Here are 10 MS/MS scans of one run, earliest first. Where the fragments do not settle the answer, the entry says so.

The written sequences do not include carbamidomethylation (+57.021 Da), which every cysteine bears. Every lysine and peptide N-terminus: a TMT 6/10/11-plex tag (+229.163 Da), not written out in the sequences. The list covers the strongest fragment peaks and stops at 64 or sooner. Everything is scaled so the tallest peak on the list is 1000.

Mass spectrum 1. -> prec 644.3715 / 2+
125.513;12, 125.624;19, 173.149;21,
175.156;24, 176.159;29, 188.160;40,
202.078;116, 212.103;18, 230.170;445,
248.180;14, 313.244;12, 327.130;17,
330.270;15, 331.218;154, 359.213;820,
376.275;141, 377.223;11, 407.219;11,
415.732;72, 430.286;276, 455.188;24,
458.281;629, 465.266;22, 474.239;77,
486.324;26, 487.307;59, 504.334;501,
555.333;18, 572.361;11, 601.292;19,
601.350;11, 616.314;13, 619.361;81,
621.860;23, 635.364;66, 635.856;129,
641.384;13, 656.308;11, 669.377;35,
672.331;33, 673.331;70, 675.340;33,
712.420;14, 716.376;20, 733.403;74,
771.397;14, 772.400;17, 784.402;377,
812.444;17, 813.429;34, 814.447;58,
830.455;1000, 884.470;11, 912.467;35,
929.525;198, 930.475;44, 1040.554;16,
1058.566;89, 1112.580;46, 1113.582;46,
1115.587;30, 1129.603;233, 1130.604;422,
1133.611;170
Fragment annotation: 376.275 y1+ | 504.334 y2+ | 619.361 y3+ | 733.403 y4+ | 830.455 y5+ | 415.732 y5++ | 929.525 y6+ | 465.266 y6++ | 359.213 b1+ | 458.281 b2+ | 555.333 b3+ | 669.377 b4+ | 784.402 b5+ | 912.467 b6+ | 486.324 y2-H2O+ | 487.307 y2-NH3+ | 601.350 y3-H2O+ | 716.376 y4-NH3+ | 812.444 y5-H2O+ | 813.429 y5-NH3+ | 407.219 y5-NH3++ | 331.218 a1+ | 430.286 a2+ | 641.384 a4+ | 884.470 a6+ | 635.364 precursor-H2O++ | 635.856 precursor-NH3++ | 212.103 internal-PN | 327.130 internal-PND | 455.188 internal-PNDQ | 230.170 tag ion
Candidates: {"EVPNDQK": "fairly confident, 90%"}
Mods: only the fixed ones

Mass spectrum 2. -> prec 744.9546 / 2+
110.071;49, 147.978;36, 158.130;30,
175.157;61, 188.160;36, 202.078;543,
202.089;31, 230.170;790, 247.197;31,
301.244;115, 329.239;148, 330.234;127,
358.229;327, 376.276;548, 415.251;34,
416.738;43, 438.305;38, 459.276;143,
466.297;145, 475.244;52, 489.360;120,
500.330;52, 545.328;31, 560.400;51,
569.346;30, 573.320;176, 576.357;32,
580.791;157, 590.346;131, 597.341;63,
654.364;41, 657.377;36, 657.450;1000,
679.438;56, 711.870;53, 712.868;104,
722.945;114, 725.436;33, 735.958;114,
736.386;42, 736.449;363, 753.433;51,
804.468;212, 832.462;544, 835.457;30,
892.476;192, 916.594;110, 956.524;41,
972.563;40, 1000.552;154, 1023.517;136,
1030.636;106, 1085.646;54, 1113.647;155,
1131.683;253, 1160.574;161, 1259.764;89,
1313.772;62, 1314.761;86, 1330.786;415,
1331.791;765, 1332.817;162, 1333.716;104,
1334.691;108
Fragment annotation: none made
Candidates: none found

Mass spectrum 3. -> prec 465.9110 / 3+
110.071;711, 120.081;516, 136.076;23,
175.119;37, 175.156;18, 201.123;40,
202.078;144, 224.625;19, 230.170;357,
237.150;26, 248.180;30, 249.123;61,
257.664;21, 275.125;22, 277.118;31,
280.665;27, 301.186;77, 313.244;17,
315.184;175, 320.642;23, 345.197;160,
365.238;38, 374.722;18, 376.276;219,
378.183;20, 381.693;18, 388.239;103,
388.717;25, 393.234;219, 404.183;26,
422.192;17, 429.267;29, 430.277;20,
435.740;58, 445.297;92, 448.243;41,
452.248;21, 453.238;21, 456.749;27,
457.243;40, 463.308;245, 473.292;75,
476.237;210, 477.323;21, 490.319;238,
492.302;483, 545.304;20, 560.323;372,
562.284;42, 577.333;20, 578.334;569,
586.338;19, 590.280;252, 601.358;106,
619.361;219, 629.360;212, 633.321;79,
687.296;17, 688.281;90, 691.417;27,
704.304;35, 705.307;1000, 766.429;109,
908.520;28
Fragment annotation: 376.276 y1+ | 463.308 y2+ | 578.334 y3+ | 691.417 y4+ | 345.197 b1+ | 476.237 b2+ | 590.280 b3+ | 705.307 b4+ | 445.297 y2-H2O+ | 560.323 y3-H2O+ | 280.665 y3-H2O++ | 687.296 b4-H2O+ | 688.281 b4-NH3+ | 448.243 a2+ | 562.284 a3+ | 230.170 tag ion
Candidates: {"DMNDLDSK": "confident, 98%"}
Mods: only the fixed ones

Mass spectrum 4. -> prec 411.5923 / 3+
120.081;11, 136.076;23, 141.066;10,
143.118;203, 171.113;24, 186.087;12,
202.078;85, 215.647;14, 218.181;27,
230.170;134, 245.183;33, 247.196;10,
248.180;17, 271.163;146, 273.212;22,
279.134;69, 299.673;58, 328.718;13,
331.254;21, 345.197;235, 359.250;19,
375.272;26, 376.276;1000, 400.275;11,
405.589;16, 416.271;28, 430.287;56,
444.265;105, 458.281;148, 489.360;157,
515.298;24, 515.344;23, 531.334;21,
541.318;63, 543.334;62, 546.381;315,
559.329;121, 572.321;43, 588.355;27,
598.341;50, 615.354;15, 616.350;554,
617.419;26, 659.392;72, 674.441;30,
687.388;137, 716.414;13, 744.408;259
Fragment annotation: 376.276 y1+ | 489.360 y2+ | 245.183 y2++ | 546.381 y3+ | 617.419 y4+ | 674.441 y5+ | 345.197 b1+ | 458.281 b2+ | 559.329 b3+ | 616.350 b4+ | 687.388 b5+ | 744.408 b6+ | 359.250 y1-NH3+ | 541.318 b3-H2O+ | 598.341 b4-H2O+ | 430.287 a2+ | 531.334 a3+ | 588.355 a4+ | 659.392 a5+ | 716.414 a6+ | 405.589 precursor-H2O+++ | 143.118 internal-GL-CO | 171.113 internal-GL | 186.087 internal-GAG | 230.170 tag ion
Candidates: {"DLTGAGLK": "confident, 98%"}
Mods: only the fixed ones

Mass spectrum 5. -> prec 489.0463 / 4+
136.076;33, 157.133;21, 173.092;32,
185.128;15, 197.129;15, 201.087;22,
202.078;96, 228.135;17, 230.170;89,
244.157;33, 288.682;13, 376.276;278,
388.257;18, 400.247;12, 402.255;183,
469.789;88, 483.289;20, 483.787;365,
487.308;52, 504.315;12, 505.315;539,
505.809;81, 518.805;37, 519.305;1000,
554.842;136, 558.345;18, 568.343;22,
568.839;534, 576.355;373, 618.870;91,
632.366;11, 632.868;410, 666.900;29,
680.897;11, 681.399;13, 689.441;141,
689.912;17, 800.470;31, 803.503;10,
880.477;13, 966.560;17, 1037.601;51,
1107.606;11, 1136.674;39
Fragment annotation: 376.276 y1+ | 505.315 y2+ | 576.355 y3+ | 288.682 y3++ | 689.441 y4+ | 803.503 b3+ | 402.255 b3++ | 966.560 b4+ | 483.787 b4++ | 1037.601 b5+ | 519.305 b5++ | 1136.674 b6+ | 568.839 b6++ | 632.868 b7++ | 487.308 y2-H2O+ | 244.157 y2-H2O++ | 558.345 y3-H2O+ | 800.470 y5-NH3+ | 400.247 y5-H2O++ | 680.897 b8-NH3++ | 157.133 internal-LA-CO | 173.092 internal-AE-CO | 185.128 internal-LA | 201.087 internal-AE | 228.135 internal-VQ | 136.076 Imm-Y | 230.170 tag ion | 681.399 b8-NH3++ M+1
Candidates: {"KSEYAVQLAEK": "confident, 98%"}
Mods: only the fixed ones

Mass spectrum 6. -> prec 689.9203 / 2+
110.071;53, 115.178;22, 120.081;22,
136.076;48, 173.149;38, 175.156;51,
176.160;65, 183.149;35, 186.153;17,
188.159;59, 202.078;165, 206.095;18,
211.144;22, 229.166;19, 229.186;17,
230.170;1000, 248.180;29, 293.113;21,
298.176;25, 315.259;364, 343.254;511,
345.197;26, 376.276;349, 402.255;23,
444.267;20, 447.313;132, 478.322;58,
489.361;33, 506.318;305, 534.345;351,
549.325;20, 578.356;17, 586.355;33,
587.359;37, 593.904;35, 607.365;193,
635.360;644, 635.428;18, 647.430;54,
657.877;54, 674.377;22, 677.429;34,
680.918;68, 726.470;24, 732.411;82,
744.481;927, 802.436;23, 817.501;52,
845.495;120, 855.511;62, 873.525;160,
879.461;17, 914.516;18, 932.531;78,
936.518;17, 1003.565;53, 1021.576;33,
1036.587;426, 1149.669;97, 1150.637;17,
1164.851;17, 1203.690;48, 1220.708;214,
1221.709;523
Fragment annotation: 376.276 y1+ | 447.313 y2+ | 534.345 y3+ | 647.430 y4+ | 744.481 y5+ | 873.525 y6+ | 1036.587 y7+ | 343.254 b1+ | 506.318 b2+ | 635.360 b3+ | 732.411 b4+ | 845.495 b5+ | 932.531 b6+ | 1003.565 b7+ | 726.470 y5-H2O+ | 855.511 y6-H2O+ | 914.516 b6-H2O+ | 315.259 a1+ | 478.322 a2+ | 607.365 a3+ | 817.501 a5+ | 680.918 precursor-H2O++ | 183.149 internal-PI-CO | 211.144 internal-PI | 293.113 internal-YE | 298.176 internal-PIS | 136.076 Imm-Y | 230.170 tag ion
Candidates: {"IYEPISAK": "confident, 98%"}
Mods: only the fixed ones

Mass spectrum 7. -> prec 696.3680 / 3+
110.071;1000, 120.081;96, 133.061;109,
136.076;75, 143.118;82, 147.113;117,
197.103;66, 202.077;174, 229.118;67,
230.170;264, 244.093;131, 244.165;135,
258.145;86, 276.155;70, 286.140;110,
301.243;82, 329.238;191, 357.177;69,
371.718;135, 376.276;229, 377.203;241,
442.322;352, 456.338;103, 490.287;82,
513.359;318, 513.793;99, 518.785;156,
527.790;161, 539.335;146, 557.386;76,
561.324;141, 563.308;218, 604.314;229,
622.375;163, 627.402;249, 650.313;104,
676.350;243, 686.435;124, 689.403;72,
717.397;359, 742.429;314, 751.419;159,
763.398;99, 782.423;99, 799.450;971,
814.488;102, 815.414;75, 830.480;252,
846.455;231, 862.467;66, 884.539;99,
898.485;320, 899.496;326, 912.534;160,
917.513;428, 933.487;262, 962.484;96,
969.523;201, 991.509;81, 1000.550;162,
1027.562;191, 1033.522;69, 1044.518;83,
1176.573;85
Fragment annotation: 376.276 y1+ | 539.335 y2+ | 815.414 y4+ | 962.484 y5+ | 1033.522 y6+ | 604.314 b4+ | 717.397 b5+ | 830.480 b6+ | 917.513 b7+ | 527.790 b8++ | 563.308 b9++ | 622.375 y3-CH4SO+ | 751.419 y4-CH4SO+ | 898.485 y5-CH4SO+ | 969.523 y6-CH4SO+ | 899.496 b7-H2O+ | 518.785 b8-H2O++ | 689.403 a5+ | 258.145 internal-GSI | 110.071 Imm-H | 120.081 Imm-F | 136.076 Imm-Y | 230.170 tag ion
Candidates: {"ETGSIISHAFEM[Oxidation]YK": "fairly confident, 95%"}
Mods: oxidation on M12

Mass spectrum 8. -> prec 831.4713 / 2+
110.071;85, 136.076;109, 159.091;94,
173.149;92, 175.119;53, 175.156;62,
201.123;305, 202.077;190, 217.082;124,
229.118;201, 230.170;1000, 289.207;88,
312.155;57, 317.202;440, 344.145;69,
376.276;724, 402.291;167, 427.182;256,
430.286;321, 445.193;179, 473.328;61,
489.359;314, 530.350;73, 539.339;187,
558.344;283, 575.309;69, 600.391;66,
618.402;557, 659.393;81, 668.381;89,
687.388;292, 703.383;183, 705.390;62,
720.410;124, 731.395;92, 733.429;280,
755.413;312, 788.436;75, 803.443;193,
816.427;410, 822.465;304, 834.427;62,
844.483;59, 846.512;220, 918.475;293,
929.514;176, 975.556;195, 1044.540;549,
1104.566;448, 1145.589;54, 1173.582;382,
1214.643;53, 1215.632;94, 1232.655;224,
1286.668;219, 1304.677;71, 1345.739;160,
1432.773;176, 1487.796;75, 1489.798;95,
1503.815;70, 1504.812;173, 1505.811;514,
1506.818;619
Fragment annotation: 376.276 y1+ | 489.359 y2+ | 618.402 y3+ | 733.429 y4+ | 846.512 y5+ | 975.556 y6+ | 1232.655 y8+ | 1345.739 y9+ | 317.202 b1+ | 430.286 b2+ | 558.344 b3+ | 687.388 b4+ | 816.427 b5+ | 929.514 b6+ | 1044.540 b7+ | 1173.582 b8+ | 1286.668 b9+ | 600.391 y3-H2O+ | 1214.643 y8-H2O+ | 1215.632 y8-NH3+ | 289.207 a1+ | 402.291 a2+ | 530.350 a3+ | 659.393 a4+ | 788.436 a5+ | 1145.589 a8+ | 822.465 precursor-H2O++ | 201.123 internal-ID-CO | 229.118 internal-ID | 230.170 tag ion
Candidates: {"SIQEEIDELK": "confident, 99%"}
Mods: only the fixed ones

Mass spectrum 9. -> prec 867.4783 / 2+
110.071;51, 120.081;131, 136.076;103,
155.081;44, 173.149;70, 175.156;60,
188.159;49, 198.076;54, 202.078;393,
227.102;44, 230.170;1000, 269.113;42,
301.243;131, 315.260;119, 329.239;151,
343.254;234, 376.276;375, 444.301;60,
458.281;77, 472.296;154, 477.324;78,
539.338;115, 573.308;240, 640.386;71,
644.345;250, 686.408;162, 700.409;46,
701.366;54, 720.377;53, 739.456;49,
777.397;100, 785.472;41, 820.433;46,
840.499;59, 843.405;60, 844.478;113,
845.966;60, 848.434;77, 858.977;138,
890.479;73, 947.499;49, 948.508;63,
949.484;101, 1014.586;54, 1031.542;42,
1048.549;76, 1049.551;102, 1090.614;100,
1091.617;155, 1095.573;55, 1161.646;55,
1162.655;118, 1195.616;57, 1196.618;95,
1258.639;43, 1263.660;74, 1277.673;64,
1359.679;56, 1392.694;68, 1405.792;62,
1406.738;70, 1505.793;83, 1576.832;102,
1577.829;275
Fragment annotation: 376.276 y1+ | 477.324 y2+ | 640.386 y3+ | 844.478 y5+ | 1014.586 y7+ | 1161.646 y8+ | 329.239 b1+ | 458.281 b2+ | 573.308 b3+ | 720.377 b4+ | 777.397 b5+ | 890.479 b6+ | 947.499 b7+ | 301.243 a1+ | 120.081 Imm-F | 136.076 Imm-Y | 230.170 tag ion
Candidates: {"VEDFGIGFYTK": "confident, 99%"}
Mods: only the fixed ones

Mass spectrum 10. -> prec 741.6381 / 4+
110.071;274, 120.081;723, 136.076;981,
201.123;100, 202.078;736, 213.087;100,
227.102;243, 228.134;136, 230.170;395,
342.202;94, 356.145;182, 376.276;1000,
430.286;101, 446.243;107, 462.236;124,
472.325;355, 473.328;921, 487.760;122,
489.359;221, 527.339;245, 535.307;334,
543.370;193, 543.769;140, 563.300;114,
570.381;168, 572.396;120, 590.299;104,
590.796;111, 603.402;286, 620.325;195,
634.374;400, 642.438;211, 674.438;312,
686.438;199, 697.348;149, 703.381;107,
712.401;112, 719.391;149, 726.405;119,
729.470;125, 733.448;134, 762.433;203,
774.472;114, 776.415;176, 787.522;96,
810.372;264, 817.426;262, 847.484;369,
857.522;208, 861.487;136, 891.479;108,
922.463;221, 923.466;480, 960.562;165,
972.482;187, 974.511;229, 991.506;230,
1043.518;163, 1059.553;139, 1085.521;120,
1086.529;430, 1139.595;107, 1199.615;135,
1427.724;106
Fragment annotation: 376.276 y1+ | 489.359 y2+ | 603.402 y3+ | 674.438 y4+ | 787.522 y5+ | 535.307 b3+ | 634.374 b4+ | 762.433 b5+ | 891.479 b6+ | 1139.595 b8+ | 974.511 b7-H2O+ | 446.243 internal-AFVQ | 120.081 Imm-F | 136.076 Imm-Y | 230.170 tag ion
Candidates: {"SAFVQETFYVGDNNLDM[Oxidation]LANIK": "fairly confident, 90%"}
Mods: oxidation on M17
Likely also present: FADGVGTNPEELLAAAHAGCFTMK (4+, m/z 742.13): 563.300 b3+ | 620.325 b4+ | 719.391 b5+ | 776.415 b6+ | 972.482 y6+ | 991.506 b8+ | 1043.518 y7+

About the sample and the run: The sample was obtained from Chryseobacterium sp. P567. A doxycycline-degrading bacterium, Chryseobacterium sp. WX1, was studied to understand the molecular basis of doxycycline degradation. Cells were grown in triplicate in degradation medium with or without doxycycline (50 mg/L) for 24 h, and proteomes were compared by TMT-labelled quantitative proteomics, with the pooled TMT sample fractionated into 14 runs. The sample: strain: WX1; material: cells; time: 24 h; medium: doxycycline degradation medium. Digestion protease: trypsin. Run on Orbitrap Exploris 480, fragmented with HCD.